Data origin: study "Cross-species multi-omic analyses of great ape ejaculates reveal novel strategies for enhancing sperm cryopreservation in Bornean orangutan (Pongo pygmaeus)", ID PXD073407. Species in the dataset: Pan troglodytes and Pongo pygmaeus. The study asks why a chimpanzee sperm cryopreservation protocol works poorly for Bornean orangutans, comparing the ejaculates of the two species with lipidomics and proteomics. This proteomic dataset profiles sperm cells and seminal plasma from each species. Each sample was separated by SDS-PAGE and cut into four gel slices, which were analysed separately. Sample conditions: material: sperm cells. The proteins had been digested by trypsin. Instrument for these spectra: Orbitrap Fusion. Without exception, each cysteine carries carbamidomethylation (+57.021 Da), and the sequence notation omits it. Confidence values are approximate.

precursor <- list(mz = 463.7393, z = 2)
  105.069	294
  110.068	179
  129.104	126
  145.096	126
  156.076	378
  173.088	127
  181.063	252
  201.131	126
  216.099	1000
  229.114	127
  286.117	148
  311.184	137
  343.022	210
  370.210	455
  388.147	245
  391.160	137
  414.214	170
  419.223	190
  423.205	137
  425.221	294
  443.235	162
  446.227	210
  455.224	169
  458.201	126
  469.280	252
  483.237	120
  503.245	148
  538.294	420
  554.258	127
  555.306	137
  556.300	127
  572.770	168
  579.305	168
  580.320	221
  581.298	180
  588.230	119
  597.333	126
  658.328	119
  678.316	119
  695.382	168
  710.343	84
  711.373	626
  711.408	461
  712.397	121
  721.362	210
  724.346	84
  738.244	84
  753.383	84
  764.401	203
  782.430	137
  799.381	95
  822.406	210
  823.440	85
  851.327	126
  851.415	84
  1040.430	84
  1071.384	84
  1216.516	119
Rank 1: SQNQVTIH
Probability: 99%
Explained intensity: 34%; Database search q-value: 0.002; Measured neutral mass: 925.464 Da; Peptide ends: one end was not made by the enzyme; Order taken from the database: S1-Q2
Peak identities: 156.076 = y1 | 370.210 = y3 | 469.280 = y4 | 597.333 = y5 | 711.373 = y6 | 216.099 = b2 | 458.201 = b4 | 658.328 = b6 | 580.320 = y5-NH3 | 822.406 = y7-NH3 | 753.383 = b7-H2O | 455.224 = precursor-NH3^2